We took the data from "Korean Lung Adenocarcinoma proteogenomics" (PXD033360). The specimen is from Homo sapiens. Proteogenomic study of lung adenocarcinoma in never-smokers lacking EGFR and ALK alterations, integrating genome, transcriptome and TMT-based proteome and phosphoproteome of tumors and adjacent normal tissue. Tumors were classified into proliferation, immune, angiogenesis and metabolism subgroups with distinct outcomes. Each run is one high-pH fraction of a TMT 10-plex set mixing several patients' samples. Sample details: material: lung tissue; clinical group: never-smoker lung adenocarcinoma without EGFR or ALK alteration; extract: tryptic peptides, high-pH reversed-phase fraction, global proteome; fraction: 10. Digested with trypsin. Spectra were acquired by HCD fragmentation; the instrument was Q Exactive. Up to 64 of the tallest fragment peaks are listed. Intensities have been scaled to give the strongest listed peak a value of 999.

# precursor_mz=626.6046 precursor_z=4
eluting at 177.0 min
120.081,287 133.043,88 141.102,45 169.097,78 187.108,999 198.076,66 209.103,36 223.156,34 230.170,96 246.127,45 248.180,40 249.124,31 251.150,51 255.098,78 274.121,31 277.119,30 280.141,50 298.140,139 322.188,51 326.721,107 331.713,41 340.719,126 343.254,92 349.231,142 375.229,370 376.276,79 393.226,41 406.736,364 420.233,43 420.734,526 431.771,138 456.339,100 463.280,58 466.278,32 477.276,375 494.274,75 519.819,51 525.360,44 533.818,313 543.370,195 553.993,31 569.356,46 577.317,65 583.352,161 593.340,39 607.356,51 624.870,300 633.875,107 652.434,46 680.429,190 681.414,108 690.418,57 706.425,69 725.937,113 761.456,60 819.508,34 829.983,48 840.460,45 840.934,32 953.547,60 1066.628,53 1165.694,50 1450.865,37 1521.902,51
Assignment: (+229.16)-LLSHC(+57.02)LLVTLAAHLPAEFTPA (confident)
Modified residues: a TMT 6/10/11-plex tag on the N-terminus and carbamidomethylation on C5; Chemical formula: C113[13C]4H188N27[15N]O30S; Matched intensity: 72%; Cleavages seen: 14 of 20; Species: Homo sapiens; Measured neutral mass: 2502.389 Da; Specificity: one end was not made by the enzyme; Stretches of unproven order: L14-T19, P20-A21
Fragment matches:
120.081,287(F immonium) 133.043,88(C(cam) immonium) 141.102,45(?) 169.097,78(y2-H2O) 187.108,999(y2) 198.076,66(?) 209.103,36(int AH) 223.156,34(int HL-CO) 230.170,96(cleaved tag) 246.127,45(int C(+57.02)L-CO) 248.180,40(?) 249.124,31(int FT) 251.150,51(int HL) 255.098,78(?) 274.121,31(int C(+57.02)L) 277.119,30(int EF) 280.141,50(int AAH) 298.140,139(int PAE) 322.188,51(int AHL) 326.721,107(?) 331.713,41(b4-H2O 2+) 340.719,126(b4 2+) 343.254,92(b1) 349.231,142(?) 375.229,370(?) 376.276,79(?) 393.226,41(int LAAH) 406.736,364(?) 420.233,43(?) 420.734,526(b5 2+) 431.771,138(?) 456.339,100(b2) 463.280,58(?) 466.278,32(?) 477.276,375(b6 2+) 494.274,75(?) 519.819,51(?) 525.360,44(b3-H2O) 533.818,313(b7 2+) 543.370,195(b3) 553.993,31(?) 569.356,46(?) 577.317,65(?) 583.352,161(b8 2+) 593.340,39(?) 607.356,51(?) 624.870,300(b9-H2O 2+) 633.875,107(b9 2+) 652.434,46(a4) 680.429,190(b4) 681.414,108(b10-H2O 2+) 690.418,57(b10 2+) 706.425,69(?) 725.937,113(b11 2+) 761.456,60(b12 2+) 819.508,34(?) 829.983,48(b13 2+) 840.460,45(b5) 840.934,32(?) 953.547,60(b6) 1066.628,53(b7) 1165.694,50(b8) 1450.865,37(b11) 1521.902,51(b12)